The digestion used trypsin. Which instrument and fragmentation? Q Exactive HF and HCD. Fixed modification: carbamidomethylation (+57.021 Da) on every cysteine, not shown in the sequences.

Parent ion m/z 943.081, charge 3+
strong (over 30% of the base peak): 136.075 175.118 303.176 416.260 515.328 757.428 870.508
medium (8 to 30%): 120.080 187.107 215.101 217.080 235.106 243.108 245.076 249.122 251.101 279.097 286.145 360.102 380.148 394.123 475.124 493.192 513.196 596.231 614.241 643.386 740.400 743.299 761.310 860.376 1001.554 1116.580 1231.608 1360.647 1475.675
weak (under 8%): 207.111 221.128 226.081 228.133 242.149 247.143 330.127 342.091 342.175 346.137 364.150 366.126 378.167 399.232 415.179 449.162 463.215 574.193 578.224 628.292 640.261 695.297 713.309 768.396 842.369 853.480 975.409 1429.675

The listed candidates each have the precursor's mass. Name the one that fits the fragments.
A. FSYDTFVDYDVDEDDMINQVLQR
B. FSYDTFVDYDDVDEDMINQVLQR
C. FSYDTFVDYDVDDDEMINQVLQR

Candidate A. Compare the matched b and y ions: 18 for A, 16 for B and 16 for C.

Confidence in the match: 99%
Identified fragments: 120.080 (Imm-F); 136.075 (Imm-Y); 175.118 (y1); 187.107 (int(VD-CO)); 207.111 (a2); 215.101 (int(VD)); 217.080 (int(DT)); 221.128 (int(TF-CO)); 228.133 (int(IN)); 235.106 (b2); 242.149 (int(LQ)); 243.108 (int(NQ)); 245.076 (int(DE)); 247.143 (int(FV)); 249.122 (int(TF)); 251.101 (int(SY)); 279.097 (int(YD)); 303.176 (y2); 330.127 (int(DVD)); 342.091 (int(DED-H2O)); 342.175 (int(NQV)); 346.137 (int(DTF-H2O)); 360.102 (int(DED)); 364.150 (int(DTF)); 366.126 (int(SYD)); 378.167 (int(VDY)); 394.123 (int(DYD)); 399.232 (y3-NH3); 416.260 (y3); 463.215 (int(DTFV)); 493.192 (int(VDYD)); 513.196 (b4); 515.328 (y4); 596.231 (b5-H2O); 614.241 (b5); 643.386 (y5); 740.400 (y6-NH3); 743.299 (b6-H2O); 757.428 (y6); 761.310 (b6); 842.369 (b7-H2O); 853.480 (y7-NH3); 860.376 (b7); 870.508 (y7); 975.409 (b8); 1001.554 (y8); 1116.580 (y9); 1231.608 (y10); 1360.647 (y11); 1475.675 (y12)